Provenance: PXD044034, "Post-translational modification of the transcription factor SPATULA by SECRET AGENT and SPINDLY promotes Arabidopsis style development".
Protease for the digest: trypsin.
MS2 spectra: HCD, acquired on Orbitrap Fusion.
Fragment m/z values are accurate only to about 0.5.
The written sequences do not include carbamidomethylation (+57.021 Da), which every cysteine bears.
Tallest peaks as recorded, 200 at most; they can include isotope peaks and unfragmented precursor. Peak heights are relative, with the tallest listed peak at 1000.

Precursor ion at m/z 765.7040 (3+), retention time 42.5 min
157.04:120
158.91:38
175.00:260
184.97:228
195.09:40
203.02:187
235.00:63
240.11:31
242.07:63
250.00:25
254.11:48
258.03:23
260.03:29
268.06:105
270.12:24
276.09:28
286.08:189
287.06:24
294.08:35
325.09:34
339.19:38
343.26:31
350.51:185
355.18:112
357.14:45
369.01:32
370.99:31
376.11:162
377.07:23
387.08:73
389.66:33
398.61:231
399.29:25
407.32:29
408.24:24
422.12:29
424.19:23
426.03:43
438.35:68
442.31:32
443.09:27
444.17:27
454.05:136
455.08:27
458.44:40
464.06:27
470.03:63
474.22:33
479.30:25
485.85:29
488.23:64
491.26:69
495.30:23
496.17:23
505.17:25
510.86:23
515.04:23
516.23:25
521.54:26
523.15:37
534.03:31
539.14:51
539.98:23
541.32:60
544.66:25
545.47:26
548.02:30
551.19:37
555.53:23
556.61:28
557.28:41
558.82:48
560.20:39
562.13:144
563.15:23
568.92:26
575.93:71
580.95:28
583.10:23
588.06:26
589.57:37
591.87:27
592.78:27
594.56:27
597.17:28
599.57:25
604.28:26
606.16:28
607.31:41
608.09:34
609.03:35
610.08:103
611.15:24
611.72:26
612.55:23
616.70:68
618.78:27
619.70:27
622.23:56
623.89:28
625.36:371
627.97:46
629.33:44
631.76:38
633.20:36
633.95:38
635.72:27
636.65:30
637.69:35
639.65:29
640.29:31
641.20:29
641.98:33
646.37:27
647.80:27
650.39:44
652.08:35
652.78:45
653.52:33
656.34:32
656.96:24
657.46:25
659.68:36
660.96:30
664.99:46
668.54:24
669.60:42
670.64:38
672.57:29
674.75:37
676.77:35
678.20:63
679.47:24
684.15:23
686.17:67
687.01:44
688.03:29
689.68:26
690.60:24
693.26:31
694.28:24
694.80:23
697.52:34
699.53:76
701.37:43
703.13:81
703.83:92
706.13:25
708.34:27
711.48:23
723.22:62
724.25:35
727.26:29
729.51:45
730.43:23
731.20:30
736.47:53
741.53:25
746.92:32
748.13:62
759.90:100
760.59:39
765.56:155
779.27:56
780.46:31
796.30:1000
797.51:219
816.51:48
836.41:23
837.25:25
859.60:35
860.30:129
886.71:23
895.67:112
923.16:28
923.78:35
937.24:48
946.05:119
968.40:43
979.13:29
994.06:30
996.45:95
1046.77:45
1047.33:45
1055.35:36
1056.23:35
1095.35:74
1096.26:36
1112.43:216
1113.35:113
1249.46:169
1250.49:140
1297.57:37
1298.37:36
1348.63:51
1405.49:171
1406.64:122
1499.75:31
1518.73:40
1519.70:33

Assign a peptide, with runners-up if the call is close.
- TTTTTASLIGVHGSGDPHADNSR, secure, 99%

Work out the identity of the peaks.
157.04 → y1-H2O
175.00 → y1
184.97 → b2-H2O
203.02 → b2
276.09 → a3
286.08 → b3-H2O
376.11 → y3
377.07 → y3 13C
398.61 → y7++
562.13 → y5
563.15 → y5 13C
625.36 → y12++
703.13 → y14++
796.30 → y7
860.30 → y17++
895.67 → y18++
946.05 → y19++
968.40 → y9
996.45 → y20++
1055.35 → y10
1112.43 → y11
1113.35 → y11 13C
1249.46 → y12
1250.49 → y12 13C
1405.49 → y14
1406.64 → y14 13C
1499.75 → b16
1518.73 → y15
1519.70 → y15 13C

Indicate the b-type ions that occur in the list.
b2 and b16.

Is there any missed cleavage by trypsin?
None.